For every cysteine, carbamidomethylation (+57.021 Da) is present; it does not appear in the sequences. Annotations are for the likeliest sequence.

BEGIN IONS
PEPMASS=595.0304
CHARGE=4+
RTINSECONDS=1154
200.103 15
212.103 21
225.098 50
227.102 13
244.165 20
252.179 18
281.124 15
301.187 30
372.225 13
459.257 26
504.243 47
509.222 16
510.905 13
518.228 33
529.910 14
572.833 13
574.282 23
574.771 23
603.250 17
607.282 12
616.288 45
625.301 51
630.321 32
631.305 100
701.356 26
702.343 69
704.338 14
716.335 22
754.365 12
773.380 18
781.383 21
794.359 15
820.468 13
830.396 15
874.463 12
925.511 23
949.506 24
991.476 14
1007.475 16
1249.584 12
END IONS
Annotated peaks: {"int(GAA)": 200.103, "int(PN)": 212.103, "b2": 225.098, "y2": 244.165, "y3": 301.187, "y4": 372.225, "y5": 459.257, "b10-H2O++": 509.222, "b10++": 518.228, "y6": 574.282, "b11++": 574.771, "b12-H2O++": 616.288, "b12++": 625.301, "y7": 631.305, "y8": 702.343, "y9": 773.380, "b16-NH3++": 794.359, "y10": 830.396, "b12": 1249.584}
Possible identities:
1. SHTSEGAHLDITPNSGAAGN[+0.9840]SAGPK (prob. 99%)
Modifications: deamidation on N20
Formula: C97H153N31O39
Calculated monoisotopic mass: 2376.0942 Da
Precursor error: -0.7 ppm
Matched intensity: 60%
Bond coverage: 13 of 24
Protein: Protein NDRG1 (NDRG1, Q92597)
Protein's organism: Homo sapiens
Order not fixed by the main ion series: S1-H2, T3-D10, P13-S15, P24-K25

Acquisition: The sample comes from Homo sapiens. The protease used was trypsin. Method used for fragmentation: HCD.